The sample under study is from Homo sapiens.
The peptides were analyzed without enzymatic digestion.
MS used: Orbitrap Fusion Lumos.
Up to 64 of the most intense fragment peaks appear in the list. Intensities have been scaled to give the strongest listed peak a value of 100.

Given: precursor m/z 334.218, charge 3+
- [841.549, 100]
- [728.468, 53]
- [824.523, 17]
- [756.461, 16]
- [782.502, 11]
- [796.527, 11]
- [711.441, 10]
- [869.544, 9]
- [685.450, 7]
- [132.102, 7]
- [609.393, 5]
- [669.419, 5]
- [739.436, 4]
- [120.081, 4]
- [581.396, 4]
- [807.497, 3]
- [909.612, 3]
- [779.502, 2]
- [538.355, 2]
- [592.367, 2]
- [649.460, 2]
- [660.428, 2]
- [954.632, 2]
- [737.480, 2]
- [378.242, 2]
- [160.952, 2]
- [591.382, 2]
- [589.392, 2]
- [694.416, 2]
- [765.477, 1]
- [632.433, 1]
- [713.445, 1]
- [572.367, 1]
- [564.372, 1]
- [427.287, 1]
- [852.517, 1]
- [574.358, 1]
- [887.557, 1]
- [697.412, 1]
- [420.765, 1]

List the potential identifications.
RPRKAFLL
Certainty: 99%

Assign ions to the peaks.
120.08 Imm-F; 132.10 y1; 538.36 b4; 574.36 y5-NH3; 581.40 a5; 591.38 y5; 592.37 b5-NH3; 609.39 b5; 728.47 a6; 739.44 b6-NH3; 756.46 b6; 841.55 a7; 852.52 b7-NH3; 869.54 b7

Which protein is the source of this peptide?
Protein disulfide-isomerase A4 (PDIA4, P13667), residues 2 to 9.

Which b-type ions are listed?
b4, b5, b6 and b7.

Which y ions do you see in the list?
y1 and y5.